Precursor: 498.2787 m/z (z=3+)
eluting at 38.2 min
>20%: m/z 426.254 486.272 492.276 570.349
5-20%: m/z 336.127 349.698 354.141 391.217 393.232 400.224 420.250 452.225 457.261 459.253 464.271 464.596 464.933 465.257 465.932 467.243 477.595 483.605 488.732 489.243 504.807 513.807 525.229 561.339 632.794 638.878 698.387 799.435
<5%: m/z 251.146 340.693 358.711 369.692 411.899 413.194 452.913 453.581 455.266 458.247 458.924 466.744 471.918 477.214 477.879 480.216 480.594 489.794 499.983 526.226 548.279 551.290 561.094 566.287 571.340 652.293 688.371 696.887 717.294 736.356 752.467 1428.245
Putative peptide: TDHLVKTHTRVSV
Conf.: 99%
Mods: none
Elemental formula: C64H109N21O20
Calculated mass: 1491.8158 Da
Precursor mass error: -1.0 ppm
Share of listed intensity explained: 57%
Protein match: Small ribosomal subunit protein uS5 (RPS2, P15880)
Residues: 270-282
Measured neutral mass: 1491.814 Da
Fragment ions: b3-H2O 336.127, y6-H2O^2 340.693, y6^2 349.698, b3 354.141, y7-H2O^2 391.217, y7^2 400.224, y11^3 426.254, y8-H2O^2 455.266, y8^2 464.271, y12^3 464.596, y12^3 M+1 464.933, b8^2 466.744, p-H2O^3 492.276, y9-H2O^2 504.807, y9^2 513.807, b5-H2O 548.279, y5 561.339, b5 566.287, y10^2 570.349, y11^2 638.878, b12^2 688.371, y6 698.387, y7 799.435

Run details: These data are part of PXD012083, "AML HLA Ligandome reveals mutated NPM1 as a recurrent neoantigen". Sample source (organism): Homo sapiens. The study profiles HLA class I and class II (HLA-DR) ligandomes of primary acute myeloid leukemia tumor samples and two AML cell lines to look for endogenous neoantigens from recurrent shared mutations such as NPM1. Thirteen patient PBMC samples were each measured three times with complementary acquisition methods on an Orbitrap Elite, and the cell lines were measured on a Fusion Lumos. No protease was used to prepare these peptides. Fragmentation was carried out by CID.